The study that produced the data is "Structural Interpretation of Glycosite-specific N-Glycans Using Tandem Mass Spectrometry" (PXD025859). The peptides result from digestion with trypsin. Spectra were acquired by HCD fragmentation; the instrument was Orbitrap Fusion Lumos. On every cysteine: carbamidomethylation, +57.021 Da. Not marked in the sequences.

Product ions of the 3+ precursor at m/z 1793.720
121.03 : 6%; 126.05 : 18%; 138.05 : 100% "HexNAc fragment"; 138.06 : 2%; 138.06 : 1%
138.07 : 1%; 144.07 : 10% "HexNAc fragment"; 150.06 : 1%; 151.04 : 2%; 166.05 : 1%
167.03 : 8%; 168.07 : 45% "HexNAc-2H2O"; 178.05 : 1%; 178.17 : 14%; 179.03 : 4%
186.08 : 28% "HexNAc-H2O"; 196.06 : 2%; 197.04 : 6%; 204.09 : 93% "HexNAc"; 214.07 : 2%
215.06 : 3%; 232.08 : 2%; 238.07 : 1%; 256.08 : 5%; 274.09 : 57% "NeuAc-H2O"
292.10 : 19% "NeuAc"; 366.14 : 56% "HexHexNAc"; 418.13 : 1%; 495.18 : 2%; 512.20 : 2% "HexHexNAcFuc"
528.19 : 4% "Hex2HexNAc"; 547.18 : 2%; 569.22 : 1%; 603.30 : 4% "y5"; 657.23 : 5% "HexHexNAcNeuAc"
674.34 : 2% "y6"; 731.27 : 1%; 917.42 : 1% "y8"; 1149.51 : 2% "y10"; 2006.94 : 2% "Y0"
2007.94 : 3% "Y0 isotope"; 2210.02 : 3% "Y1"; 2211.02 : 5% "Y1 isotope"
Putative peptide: AVISMLN[+3372.1902]ETMNEAPEETK
Estimated confidence: 90%
Chemical formula: C212H348N30O125S2
Theoretical neutral mass: 5378.1238 Da
Share of listed intensity explained: 84%
Bonds covered: 4 of 17
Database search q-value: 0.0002
Taxon: Mus musculus
Observed mass: 5378.138 Da